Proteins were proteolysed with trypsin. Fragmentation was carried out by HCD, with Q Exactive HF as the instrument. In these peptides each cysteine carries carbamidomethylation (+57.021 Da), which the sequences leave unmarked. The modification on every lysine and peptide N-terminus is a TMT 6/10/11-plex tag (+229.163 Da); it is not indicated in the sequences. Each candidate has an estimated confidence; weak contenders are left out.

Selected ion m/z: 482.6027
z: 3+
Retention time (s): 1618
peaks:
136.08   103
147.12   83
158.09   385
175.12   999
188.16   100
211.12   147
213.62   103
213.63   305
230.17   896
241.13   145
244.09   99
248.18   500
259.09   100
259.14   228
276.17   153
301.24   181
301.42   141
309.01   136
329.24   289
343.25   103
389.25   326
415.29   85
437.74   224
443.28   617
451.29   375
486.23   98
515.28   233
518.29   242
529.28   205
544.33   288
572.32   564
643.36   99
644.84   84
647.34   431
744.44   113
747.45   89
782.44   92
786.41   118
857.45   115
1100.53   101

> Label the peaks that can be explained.
y_1-NH3	158.09
y_1	175.12
whole tag	230.17
NE internal	244.09
EE internal	259.09
y_2-NH3	259.14
y_2	276.17
a_1	301.24
b_1	329.24
y_3	389.25
a_2	415.29
y_7++	437.74
b_2	443.28
EARE internal	486.23
y_4	518.29
b_7++	529.28
a_3	544.33
b_3	572.32
b_4	643.36
y_5	647.34
b_5-NH3	782.44
y_6-NH3	786.41
y_7-NH3	857.45
y_9-NH3	1100.53

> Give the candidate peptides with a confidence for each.
VNEAREELTR
Confidence in the match: firm

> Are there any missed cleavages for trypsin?
1 skipped, after R5.

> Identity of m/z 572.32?
The peak at m/z 572.32 is b_3: the first 3 residues (VNE), charge 1+.

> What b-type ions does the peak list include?
b1, b2, b3, b4 and b7.

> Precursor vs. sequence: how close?
Taking 482.6018 as the calculated m/z, the error equals +1.8 ppm.